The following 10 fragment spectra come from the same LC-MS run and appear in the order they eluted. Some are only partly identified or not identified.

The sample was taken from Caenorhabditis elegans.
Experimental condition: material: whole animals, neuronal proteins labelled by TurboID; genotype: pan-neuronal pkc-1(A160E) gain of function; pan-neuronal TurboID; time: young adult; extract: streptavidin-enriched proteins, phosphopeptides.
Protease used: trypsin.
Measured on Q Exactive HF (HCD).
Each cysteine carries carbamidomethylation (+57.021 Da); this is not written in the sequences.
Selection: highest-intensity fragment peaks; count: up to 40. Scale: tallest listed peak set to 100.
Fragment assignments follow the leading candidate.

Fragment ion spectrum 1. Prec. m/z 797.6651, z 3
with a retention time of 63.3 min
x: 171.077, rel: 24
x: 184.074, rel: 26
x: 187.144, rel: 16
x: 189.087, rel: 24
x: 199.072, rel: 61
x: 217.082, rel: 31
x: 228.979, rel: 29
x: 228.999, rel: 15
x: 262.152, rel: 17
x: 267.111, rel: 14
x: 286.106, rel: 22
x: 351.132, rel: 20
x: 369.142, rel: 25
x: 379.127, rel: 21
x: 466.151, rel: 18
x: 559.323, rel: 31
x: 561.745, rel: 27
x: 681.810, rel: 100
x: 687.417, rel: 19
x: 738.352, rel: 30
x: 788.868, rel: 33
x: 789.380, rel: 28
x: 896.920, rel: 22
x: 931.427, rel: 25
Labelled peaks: 189.087 a2 | 199.072 b2-H2O | 217.082 b2 | 286.106 b3-H2O | 559.323 y6 | 681.810 y13^2 | 687.417 y7 | 738.352 y14^2 | 788.868 y15^2
Candidates: {"ESSESS[Phospho]QTIDDNDSEKGGGQLK": 0.25, "ESSES[Phospho]SQTIDDNDSEKGGGQLK": 0.25, "ES[Phospho]SESSQTIDDNDSEKGGGQLK": 0.20, "ESS[Phospho]ESSQTIDDNDSEKGGGQLK": 0.15}

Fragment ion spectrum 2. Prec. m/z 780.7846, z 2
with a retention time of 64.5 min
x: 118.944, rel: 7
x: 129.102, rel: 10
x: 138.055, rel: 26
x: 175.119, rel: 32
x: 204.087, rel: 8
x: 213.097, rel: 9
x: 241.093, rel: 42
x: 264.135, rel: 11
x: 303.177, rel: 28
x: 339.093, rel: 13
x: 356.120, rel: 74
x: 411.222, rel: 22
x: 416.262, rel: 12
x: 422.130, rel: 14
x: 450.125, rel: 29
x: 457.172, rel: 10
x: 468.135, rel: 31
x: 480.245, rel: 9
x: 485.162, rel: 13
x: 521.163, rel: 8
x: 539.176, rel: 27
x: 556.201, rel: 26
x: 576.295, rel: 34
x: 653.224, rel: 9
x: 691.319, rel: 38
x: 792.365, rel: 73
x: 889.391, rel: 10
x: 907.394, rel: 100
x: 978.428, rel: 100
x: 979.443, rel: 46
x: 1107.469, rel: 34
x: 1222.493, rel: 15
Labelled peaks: 175.119 y1 | 241.093 b3-H3PO4 | 303.177 y2 | 356.120 b4-H3PO4 | 416.262 y3 | 485.162 b5-H3PO4 | 556.201 b6-H3PO4 | 576.295 y4 | 691.319 y5 | 792.365 y6 | 889.391 y7-H2O | 907.394 y7 | 978.428 y8 | 1107.469 y9 | 1222.493 y10
Candidates: {"GS[Phospho]NDEADTDCLQR": 0.99}
Chemical formula: C55H90N19O30PS | Matched intensity: 68% | Cleavages seen: 10 of 12 | Stretches of unproven order: G1-N3

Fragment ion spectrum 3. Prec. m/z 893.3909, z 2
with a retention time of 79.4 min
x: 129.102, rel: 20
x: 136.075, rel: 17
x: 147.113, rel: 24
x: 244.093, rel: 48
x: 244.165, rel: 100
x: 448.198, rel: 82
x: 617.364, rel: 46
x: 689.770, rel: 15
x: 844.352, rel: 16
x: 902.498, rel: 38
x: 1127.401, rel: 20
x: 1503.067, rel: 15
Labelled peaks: 129.102 y1-H2O | 136.075 Imm-Y | 147.113 y1 | 244.093 b2 | 244.165 y2 | 617.364 y5 | 902.498 y8
Candidates: {"DQASPM[Oxidation]AS[Phospho]PSTPLYPK": 0.50, "DQAS[Phospho]PM[Oxidation]ASPSTPLYPK": 0.40}

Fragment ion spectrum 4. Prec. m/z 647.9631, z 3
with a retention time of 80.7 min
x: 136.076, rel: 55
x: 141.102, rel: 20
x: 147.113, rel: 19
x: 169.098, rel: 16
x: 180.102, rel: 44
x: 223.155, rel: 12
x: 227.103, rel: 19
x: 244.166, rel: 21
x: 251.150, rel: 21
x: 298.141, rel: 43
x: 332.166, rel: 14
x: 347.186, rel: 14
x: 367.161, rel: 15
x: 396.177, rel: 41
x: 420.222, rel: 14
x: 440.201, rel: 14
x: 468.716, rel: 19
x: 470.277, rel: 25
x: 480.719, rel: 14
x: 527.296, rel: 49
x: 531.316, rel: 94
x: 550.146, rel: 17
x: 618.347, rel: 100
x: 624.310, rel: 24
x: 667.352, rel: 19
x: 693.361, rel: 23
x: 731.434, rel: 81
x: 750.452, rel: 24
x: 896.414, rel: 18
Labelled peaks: 147.113 y1 | 470.277 b4 | 531.316 y5 | 618.347 y6 | 667.352 b6-H3PO4 | 731.434 y7 | 896.414 b8-H3PO4
Candidates: {"ARLES[Phospho]QNDGCLSPSSLK": 0.90}
Chemical formula: C75H129N24O32PS | Matched intensity: 40% | Cleavages seen: 5 of 16 | Stretches of unproven order: A1-E4, S5-C10, P13-L16

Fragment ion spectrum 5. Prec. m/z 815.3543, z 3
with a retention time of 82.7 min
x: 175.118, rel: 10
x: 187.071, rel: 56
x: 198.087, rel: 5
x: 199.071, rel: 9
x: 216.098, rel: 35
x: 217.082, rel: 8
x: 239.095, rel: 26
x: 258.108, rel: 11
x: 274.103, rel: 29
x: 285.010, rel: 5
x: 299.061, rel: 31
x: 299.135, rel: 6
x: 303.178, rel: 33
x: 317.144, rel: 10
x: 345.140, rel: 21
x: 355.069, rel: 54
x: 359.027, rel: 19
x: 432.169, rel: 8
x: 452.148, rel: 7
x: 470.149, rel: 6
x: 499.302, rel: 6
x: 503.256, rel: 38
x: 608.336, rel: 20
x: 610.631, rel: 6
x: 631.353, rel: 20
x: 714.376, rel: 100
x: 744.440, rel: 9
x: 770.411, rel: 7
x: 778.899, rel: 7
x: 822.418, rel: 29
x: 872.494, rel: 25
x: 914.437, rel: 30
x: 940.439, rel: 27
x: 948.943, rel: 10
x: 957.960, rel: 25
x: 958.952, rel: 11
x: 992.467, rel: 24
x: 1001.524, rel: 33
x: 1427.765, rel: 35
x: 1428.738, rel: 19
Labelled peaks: 175.118 y1 | 187.071 internal GE | 198.087 b3-H2O | 199.071 internal ES-H2O | 216.098 b3 | 217.082 internal ES | 258.108 internal EQ | 274.103 internal GES | 303.178 y2 | 317.144 a4 | 345.140 b4 | 432.169 b5 | 503.256 y4 | 608.336 y10^2 | 631.353 y5 | 714.376 y12^2 | 744.440 y6 | 778.899 y13^2 | 822.418 y14^2 | 872.494 y7 | 914.437 y16-H3PO4^2 | 957.960 y17-H3PO4^2 | 1001.524 y8 | 1427.765 y12
Candidates: {"SAGESSS[Phospho]DSEPDTIEQLKAEQR": 0.90, "SAGESS[Phospho]SDSEPDTIEQLKAEQR": 0.05}
Chemical formula: C94H155N28O46P | Matched intensity: 70% | Cleavages seen: 14 of 21 | Stretches of unproven order: S1-G3, S6-D8, P11-D12, T13-I14, A19-E20

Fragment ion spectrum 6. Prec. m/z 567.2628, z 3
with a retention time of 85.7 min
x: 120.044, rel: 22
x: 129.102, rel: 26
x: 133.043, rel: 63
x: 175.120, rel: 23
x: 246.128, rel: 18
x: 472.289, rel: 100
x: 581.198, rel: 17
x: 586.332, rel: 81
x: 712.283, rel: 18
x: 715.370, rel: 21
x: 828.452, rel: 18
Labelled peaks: 133.043 Imm-C(cam) | 175.120 y1 | 472.289 y4 | 581.198 b5-H2O | 586.332 y5 | 712.283 b6 | 715.370 y6 | 828.452 y7
Candidates: {"KS[Phospho]DTSICLENPSLR": 0.55, "KSDTS[Phospho]ICLENPSLR": 0.20, "KSDT[Phospho]SICLENPSLR": 0.15}

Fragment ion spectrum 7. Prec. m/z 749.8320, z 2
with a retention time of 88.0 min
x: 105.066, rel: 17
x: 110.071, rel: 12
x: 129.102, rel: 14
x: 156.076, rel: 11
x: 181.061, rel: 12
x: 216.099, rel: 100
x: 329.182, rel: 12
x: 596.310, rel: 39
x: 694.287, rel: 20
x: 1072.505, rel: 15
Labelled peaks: 216.099 b2 | 329.182 b3 | 596.310 y6-H3PO4 | 694.287 y6 | 1072.505 y10-H3PO4
Candidates: {"SQIFDDVPAS[Phospho]PSR": 0.70, "SQIFDDVPASPS[Phospho]R": 0.20}

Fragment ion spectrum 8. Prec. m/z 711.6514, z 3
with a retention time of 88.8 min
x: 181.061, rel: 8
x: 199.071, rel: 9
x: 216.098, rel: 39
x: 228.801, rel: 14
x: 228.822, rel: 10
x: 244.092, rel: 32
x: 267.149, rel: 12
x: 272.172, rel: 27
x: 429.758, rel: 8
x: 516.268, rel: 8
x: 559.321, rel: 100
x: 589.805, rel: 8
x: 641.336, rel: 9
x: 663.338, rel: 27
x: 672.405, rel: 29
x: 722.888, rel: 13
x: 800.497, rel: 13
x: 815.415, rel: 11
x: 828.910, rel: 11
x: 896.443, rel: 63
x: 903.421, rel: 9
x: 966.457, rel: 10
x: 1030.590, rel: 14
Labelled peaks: 216.098 a2 | 244.092 b2 | 559.321 y5 | 672.405 y6 | 722.888 y13^2 | 800.497 y7 | 896.443 y16-H3PO4^2 | 1030.590 y9
Candidates: {"NEYS[Phospho]DGEEVTEKLPVTSR": 0.85, "NEY[Phospho]SDGEEVTEKLPVTSR": 0.05}
Chemical formula: C86H138N23O38P | Matched intensity: 63% | Cleavages seen: 6 of 17 | Stretches of unproven order: N1-E2, Y3-D5, G6-V9, T10-E11, P14-R18

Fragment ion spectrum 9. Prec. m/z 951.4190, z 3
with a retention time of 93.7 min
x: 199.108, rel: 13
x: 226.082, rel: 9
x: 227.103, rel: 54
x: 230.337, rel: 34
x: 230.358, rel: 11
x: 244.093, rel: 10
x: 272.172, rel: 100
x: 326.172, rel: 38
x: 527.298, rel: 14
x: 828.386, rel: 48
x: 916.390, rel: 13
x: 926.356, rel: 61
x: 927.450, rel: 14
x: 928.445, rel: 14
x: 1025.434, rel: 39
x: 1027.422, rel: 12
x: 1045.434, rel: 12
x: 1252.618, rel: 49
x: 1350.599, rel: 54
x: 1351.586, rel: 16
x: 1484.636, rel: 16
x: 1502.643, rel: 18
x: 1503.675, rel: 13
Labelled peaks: 199.108 internal TP | 226.082 internal NE-H2O | 227.103 internal PE | 244.093 internal NE | 272.172 y2 | 326.172 internal PEV | 527.298 y5-H3PO4 | 828.386 y8-H3PO4 | 916.390 b8 | 926.356 y8 | 927.450 y9-H3PO4 | 928.445 y9-H3PO4 isotope | 1025.434 y9 | 1027.422 b9-H2O | 1045.434 b9 | 1252.618 y12-H3PO4 | 1350.599 y12 | 1484.636 b13-H2O | 1502.643 b13
Candidates: {"EGKLDEEDELNETPEVVGEDSVS[Phospho]PR": 0.80, "EGKLDEEDELNETPEVVGEDS[Phospho]VSPR": 0.10}

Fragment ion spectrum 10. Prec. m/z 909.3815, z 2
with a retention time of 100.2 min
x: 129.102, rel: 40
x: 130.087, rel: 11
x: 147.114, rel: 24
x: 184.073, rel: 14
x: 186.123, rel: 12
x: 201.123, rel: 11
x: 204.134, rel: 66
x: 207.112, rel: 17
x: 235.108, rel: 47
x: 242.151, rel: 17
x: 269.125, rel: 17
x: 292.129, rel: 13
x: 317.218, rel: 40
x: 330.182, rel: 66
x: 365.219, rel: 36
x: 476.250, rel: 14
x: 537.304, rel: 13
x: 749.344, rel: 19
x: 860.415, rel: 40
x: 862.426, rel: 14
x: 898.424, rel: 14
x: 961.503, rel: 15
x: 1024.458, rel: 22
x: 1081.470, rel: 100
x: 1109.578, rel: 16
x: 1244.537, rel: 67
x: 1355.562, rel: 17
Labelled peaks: 129.102 y1-H2O | 130.087 y1-NH3 | 147.114 y1 | 186.123 y2-H2O | 201.123 internal SI | 204.134 y2 | 207.112 a2 | 235.108 b2 | 242.151 internal IQ | 292.129 internal QY | 317.218 y3 | 330.182 b3-H2O | 476.250 b4 | 537.304 y5 | 1024.458 y10-H3PO4 | 1081.470 y11-H3PO4 | 1244.537 y12-H3PO4
Candidates: {"FSIQYGS[Phospho]GSCNGYLGK": 0.75, "FSIQYGSGS[Phospho]CNGYLGK": 0.25}